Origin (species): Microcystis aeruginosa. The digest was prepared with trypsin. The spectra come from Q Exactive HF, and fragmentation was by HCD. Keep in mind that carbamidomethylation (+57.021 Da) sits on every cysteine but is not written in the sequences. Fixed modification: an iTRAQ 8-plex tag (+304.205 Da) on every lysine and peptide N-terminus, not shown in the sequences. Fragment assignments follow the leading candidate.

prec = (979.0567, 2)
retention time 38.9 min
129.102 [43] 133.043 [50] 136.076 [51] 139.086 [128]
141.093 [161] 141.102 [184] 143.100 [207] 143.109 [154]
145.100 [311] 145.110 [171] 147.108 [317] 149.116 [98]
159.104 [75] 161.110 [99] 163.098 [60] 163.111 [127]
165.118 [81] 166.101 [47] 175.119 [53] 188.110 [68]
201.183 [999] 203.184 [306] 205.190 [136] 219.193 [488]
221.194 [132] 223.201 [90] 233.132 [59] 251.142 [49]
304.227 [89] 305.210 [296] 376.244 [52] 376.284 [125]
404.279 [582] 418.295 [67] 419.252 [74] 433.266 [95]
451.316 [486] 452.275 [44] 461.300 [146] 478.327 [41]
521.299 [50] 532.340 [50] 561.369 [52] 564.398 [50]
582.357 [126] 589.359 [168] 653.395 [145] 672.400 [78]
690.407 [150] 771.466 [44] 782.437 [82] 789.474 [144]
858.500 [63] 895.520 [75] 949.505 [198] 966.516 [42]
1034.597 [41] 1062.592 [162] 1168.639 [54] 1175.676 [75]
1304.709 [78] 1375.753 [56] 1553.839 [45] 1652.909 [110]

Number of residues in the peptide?
12 residues.

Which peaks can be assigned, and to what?
| m/z | ion |
|---|---|
| 451.316 | y1 |
| 582.357 | y2 |
| 653.395 | y3 |
| 782.437 | y4 |
| 895.520 | y5 |
| 1168.639 | y7 |
| 1553.839 | y11 |
| 404.279 | b1 |
| 461.300 | b2 |
| 589.359 | b3 |
| 690.407 | b4 |
| 789.474 | b5 |
| 949.505 | b6 |
| 1062.592 | b7 |
| 1175.676 | b8 |
| 1304.709 | b9 |
| 1375.753 | b10 |
| 672.400 | b4-H2O |
| 771.466 | b5-H2O |
| 376.284 | a1 |
| 561.369 | a3 |
| 1034.597 | a7 |
| 133.043 | imm C(cam) |
| 305.210 | tag ion |

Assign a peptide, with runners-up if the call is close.
VGQTVCIIEAMK (confidence 99%)

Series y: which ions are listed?
y1, y2, y3, y4, y5, y7 and y11.

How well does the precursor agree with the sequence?
That is an error of -0.5 ppm, since the calculated m/z is 979.0572.

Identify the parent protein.
Biotin carboxyl carrier protein of acetyl-CoA carboxylase (accB, B0JHV2), residues 117 to 128.